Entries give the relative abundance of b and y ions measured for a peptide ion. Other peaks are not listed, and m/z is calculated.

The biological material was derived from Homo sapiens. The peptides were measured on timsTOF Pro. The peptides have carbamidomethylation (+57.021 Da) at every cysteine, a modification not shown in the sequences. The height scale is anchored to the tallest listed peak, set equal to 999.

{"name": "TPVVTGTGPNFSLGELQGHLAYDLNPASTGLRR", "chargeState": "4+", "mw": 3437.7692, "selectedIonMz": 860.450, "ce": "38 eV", "peak_mz": [656.36, 542.81, 298.18, 934.99, 1184.62, 717.38, 1141.11, 397.24, 870.96, 1084.56, 1084.62, 713.38, 857.50, 1071.55], "relInt": [999, 775, 708, 664, 656, 649, 582, 552, 544, 530, 522, 515, 455, 179], "ann": ["b7", "y10++", "b3", "y17++", "y22++", "y13++", "y21++", "b4", "y16++", "y20++", "y10", "b8", "y8", "b11"]}

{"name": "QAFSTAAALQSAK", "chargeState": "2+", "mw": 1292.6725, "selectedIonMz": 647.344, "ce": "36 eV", "peak_mz": [759.44, 688.40, 947.52, 617.36, 347.17, 546.32, 606.29, 860.48, 433.24, 1147.57], "relInt": [999, 958, 739, 718, 677, 645, 552, 541, 510, 500], "ann": ["y8", "y7", "y10", "y6", "b3", "y5", "b6", "y9", "y4", "b12"]}

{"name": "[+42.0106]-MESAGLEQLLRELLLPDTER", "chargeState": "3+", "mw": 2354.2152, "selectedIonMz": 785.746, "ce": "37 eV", "peak_mz": [635.83, 862.98, 631.28, 617.29, 983.55, 309.15, 843.46, 518.19, 1027.07, 734.43, 730.37, 919.52, 956.54, 365.69, 1114.54, 756.89, 700.35, 798.46, 948.03, 621.35, 677.89, 390.13, 1091.59, 405.21, 461.17, 1085.58, 303.10, 888.38, 760.32, 1001.46, 1270.65, 1399.69, 1512.77, 543.30], "relInt": [999, 804, 710, 672, 672, 597, 575, 500, 484, 440, 428, 421, 376, 349, 330, 323, 312, 312, 308, 300, 289, 285, 267, 229, 229, 229, 214, 210, 203, 199, 199, 199, 195, 38], "ann": ["b11++", "y14++", "b6", "y5", "y17++", "y5++", "y7", "b5", "y18++", "y12++", "y6", "y15++", "y8", "y6++", "b10", "b13++", "b12++", "y13++", "y16++", "y10++", "y11++", "b3", "y19++", "y3", "b4", "y9", "b2", "b8", "b7", "b9", "b11", "b12", "b13", "y9++"]}

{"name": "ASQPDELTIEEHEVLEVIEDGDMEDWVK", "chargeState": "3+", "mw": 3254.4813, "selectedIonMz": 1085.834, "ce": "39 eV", "peak_mz": [1086.49, 547.29, 960.47, 741.34, 628.26, 1223.49, 676.33, 1017.01, 1094.45, 789.87, 1436.66, 740.33], "relInt": [999, 792, 628, 592, 492, 378, 371, 328, 321, 150, 150, 71], "ann": ["y18++", "y4", "b17++", "b7", "b6", "y10", "y5", "b18++", "y9", "b14++", "y24++", "b13++"]}

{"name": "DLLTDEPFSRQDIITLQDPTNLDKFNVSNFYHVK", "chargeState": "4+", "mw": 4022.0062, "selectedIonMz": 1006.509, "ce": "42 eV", "peak_mz": [342.20, 1190.60, 822.42, 1083.53, 1107.56, 872.94, 1247.14, 693.37, 558.28, 765.88, 961.99, 1019.51, 709.33, 1302.63], "relInt": [999, 999, 982, 982, 794, 717, 717, 692, 649, 606, 589, 580, 487, 77], "ann": ["b3", "y20++", "b14++", "y18++", "y9", "b15++", "y21++", "y5", "b5", "b13++", "y16++", "y17++", "b12++", "b11"]}

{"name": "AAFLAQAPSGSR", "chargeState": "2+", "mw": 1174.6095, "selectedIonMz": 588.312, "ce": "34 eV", "peak_mz": [503.26, 290.15, 574.29, 886.47, 702.35, 773.39, 1033.54, 474.27, 673.37], "relInt": [999, 872, 716, 701, 515, 500, 477, 425, 388], "ann": ["y5", "b3", "y6", "y9", "y7", "y8", "y10", "b5", "b7"]}

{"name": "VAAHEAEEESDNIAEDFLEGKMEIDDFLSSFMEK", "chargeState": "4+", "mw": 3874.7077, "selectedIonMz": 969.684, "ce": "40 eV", "peak_mz": [860.40, 527.23, 1083.51, 728.33, 841.41, 508.25, 1103.51, 1205.55, 641.30, 1331.62], "relInt": [999, 873, 574, 522, 459, 454, 287, 258, 224, 121], "ann": ["y14++", "b10++", "y18++", "y6", "y7", "b5", "y9", "y20++", "y5", "y11"]}

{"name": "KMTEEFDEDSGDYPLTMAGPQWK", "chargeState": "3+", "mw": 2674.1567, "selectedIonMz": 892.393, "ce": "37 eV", "peak_mz": [615.32, 774.30, 459.73, 564.80, 558.30, 490.23, 817.40, 879.36, 692.76, 732.35, 1128.59, 703.84, 918.45, 1125.44, 686.36, 333.19, 1059.44, 929.89, 646.33, 1406.68, 822.82, 606.74, 619.28, 1031.53, 1547.58, 766.34, 1384.52, 881.37, 1212.47], "relInt": [999, 420, 352, 301, 295, 282, 275, 275, 263, 259, 259, 253, 253, 253, 247, 227, 205, 195, 192, 189, 176, 173, 170, 150, 131, 115, 93, 58, 29], "ann": ["y5", "b13++", "y8++", "y10++", "y4", "b4", "y7", "b15++", "b12++", "y13++", "y10", "y12++", "y8", "b9", "y6", "y2", "b19++", "b16++", "y11++", "y12", "b14++", "b10++", "b5", "y9", "b13", "b6", "b12", "b7", "b10"]}

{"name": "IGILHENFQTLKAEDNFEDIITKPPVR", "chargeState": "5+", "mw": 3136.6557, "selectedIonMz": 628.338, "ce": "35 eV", "peak_mz": [468.29, 596.39, 810.52, 1052.55, 371.24, 697.44, 924.49, 1038.63, 777.43, 274.19], "relInt": [999, 538, 421, 385, 380, 360, 335, 249, 193, 46], "ann": ["y4", "y5", "y7", "b9", "y3", "y6", "b8", "y9", "b7", "y2"]}

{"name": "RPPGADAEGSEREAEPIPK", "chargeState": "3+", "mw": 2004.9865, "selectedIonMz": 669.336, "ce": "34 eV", "peak_mz": [397.69, 881.92, 244.17, 665.34, 612.29, 676.81, 776.85, 583.34, 925.45, 594.30, 799.89], "relInt": [999, 684, 650, 595, 568, 547, 445, 397, 370, 274, 62], "ann": ["b8++", "b17++", "y2", "b7", "b12++", "b13++", "b15++", "y5", "y18++", "b6", "y15++"]}